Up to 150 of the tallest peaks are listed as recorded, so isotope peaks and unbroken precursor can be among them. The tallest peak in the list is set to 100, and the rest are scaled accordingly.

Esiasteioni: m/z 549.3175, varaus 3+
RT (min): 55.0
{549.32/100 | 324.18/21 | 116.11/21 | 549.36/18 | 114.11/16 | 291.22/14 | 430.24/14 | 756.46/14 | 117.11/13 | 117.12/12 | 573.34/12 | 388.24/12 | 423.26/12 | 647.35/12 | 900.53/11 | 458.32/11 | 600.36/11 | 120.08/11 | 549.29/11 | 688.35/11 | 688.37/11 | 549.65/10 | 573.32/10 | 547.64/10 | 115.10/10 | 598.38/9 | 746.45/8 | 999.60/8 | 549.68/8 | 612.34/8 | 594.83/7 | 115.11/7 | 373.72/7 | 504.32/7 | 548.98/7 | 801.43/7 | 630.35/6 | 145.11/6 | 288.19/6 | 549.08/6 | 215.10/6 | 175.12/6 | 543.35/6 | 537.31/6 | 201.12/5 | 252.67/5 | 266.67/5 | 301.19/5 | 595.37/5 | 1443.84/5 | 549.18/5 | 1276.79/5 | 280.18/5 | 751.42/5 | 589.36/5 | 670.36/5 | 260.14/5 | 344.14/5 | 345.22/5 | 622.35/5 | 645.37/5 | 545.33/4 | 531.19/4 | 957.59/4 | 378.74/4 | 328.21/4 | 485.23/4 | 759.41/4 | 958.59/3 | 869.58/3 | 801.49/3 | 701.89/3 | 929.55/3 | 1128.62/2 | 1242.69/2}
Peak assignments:
114.11	reporter ion
115.11	reporter ion
116.11	reporter ion
117.11	reporter ion
117.12	reporter ion
175.12	y_1
260.14	b_1
266.67	b_2^2
324.18	b_3^2
345.22	y_3
373.72	b_4^2
458.32	y_4
537.31	b_7^2
549.32	p^3
549.65	p^3 isotope
573.34	y_5
647.35	b_3
670.36	y_6-H2O
688.37	y_6
900.53	y_8
999.60	y_9
Peptide candidates:
#1 [+144.1021]-DK[+144.1021]DVVLDDLIGR - almost certain
PTMs: an iTRAQ 4-plex tag on the N-terminus and an iTRAQ 4-plex tag on K2
Molecular formula: C66[13C]6H124N18[15N]2O23
Monoisotopic mass: 1644.9290 Da
Backbone bonds with an ion: 9 of 11
Observed mass: 1644.931 Da

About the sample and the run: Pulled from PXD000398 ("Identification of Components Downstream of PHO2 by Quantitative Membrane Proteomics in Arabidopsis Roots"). The sample originates from Arabidopsis thaliana. Experimental condition: material: root; fraction: SCX fraction 48. Enzyme: trypsin. Tandem mass spectra were obtained on TripleTOF 5600.